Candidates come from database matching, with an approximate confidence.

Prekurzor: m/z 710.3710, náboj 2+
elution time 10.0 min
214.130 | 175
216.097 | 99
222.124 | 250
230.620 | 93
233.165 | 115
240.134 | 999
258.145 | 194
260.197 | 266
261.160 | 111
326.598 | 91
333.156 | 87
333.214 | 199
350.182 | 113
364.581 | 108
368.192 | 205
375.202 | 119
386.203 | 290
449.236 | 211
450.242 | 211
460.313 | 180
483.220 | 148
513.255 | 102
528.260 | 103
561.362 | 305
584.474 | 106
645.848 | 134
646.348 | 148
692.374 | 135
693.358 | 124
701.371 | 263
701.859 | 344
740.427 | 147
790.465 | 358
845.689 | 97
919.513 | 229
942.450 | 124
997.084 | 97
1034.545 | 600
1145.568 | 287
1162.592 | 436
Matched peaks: 260.20 is y2; 460.31 is y3; 561.36 is y4; 790.47 is y6; 919.51 is y7; 1034.55 is y8; 1162.59 is y9; 645.85 is y10 2+; 258.15 is b2; 386.20 is b3; 1145.57 is y9-NH3; 240.13 is b2-H2O; 368.19 is b3-H2O; 483.22 is b4-H2O; 701.37 is p-H2O 2+; 701.86 is p-NH3 2+; 646.35 is y10 2+ isotope
Proposed peptide: EKQDETQTK[Lactyl]IK, 75%

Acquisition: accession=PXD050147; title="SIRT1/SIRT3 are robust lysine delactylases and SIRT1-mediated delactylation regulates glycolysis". In terms of species, the sample is from Homo sapiens. Recorded for this sample: strain: HepG2; material: cells; health: hepatoblastoma; genotype: SIRT1 knockout; extract: lysine lactylation peptide enrichment (pan anti-Kla). Digestion enzyme: trypsin. Instrument: Q Exactive HF; fragmentation: HCD.